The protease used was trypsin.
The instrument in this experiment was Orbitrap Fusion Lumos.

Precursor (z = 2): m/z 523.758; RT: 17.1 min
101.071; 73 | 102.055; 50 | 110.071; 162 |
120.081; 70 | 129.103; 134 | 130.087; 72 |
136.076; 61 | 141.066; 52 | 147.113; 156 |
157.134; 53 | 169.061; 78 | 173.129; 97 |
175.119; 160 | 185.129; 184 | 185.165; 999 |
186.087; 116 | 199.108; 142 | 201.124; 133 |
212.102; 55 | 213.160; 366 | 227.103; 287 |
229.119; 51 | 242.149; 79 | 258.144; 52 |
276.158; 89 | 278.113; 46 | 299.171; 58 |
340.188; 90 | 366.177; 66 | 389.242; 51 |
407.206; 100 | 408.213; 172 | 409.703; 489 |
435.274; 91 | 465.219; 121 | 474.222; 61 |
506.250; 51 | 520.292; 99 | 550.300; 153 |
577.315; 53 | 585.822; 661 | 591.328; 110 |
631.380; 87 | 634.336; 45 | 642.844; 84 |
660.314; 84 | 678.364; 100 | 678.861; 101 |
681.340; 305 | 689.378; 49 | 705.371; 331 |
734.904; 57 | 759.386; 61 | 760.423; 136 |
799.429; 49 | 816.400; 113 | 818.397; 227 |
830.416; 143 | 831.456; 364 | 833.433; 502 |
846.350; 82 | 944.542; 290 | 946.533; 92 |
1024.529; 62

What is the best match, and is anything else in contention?
VEHMDFIR
Probability: 0.99
Close rivals: n/a

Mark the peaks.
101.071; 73 [?] | 102.055; 50 [imm. E] | 110.071; 162 [imm. H] |
120.081; 70 [imm. F] | 129.103; 134 [?] | 130.087; 72 [?] |
136.076; 61 [?] | 141.066; 52 [?] | 147.113; 156 [?] |
157.134; 53 [?] | 169.061; 78 [?] | 173.129; 97 [?] |
175.119; 160 [y1] | 185.129; 184 [?] | 185.165; 999 [?] |
186.087; 116 [?] | 199.108; 142 [?] | 201.124; 133 [a2] |
212.102; 55 [?] | 213.160; 366 [?] | 227.103; 287 [?] |
229.119; 51 [b2] | 242.149; 79 [?] | 258.144; 52 [?] |
276.158; 89 [?] | 278.113; 46 [?] | 299.171; 58 [?] |
340.188; 90 [?] | 366.177; 66 [b3] | 389.242; 51 [?] |
407.206; 100 [?] | 408.213; 172 [?] | 409.703; 489 [y6^2] |
435.274; 91 [y3] | 465.219; 121 [y7-H2O^2] | 474.222; 61 [y7^2] |
506.250; 51 [?] | 520.292; 99 [?] | 550.300; 153 [y4] |
577.315; 53 [?] | 585.822; 661 [?] | 591.328; 110 [?] |
631.380; 87 [?] | 634.336; 45 [?] | 642.844; 84 [?] |
660.314; 84 [?] | 678.364; 100 [?] | 678.861; 101 [?] |
681.340; 305 [y5] | 689.378; 49 [?] | 705.371; 331 [?] |
734.904; 57 [?] | 759.386; 61 [?] | 760.423; 136 [?] |
799.429; 49 [?] | 816.400; 113 [?] | 818.397; 227 [y6] |
830.416; 143 [?] | 831.456; 364 [?] | 833.433; 502 [?] |
846.350; 82 [?] | 944.542; 290 [?] | 946.533; 92 [?] |
1024.529; 62 [?]
Looks chimeric with: VLANPELAENKLEK, 3+, precursor 523.29. Ions: y1 147.11, b2 213.16, y2 276.16, y3 389.24, y5 631.38, y6 760.42, y7 831.46, y8 944.54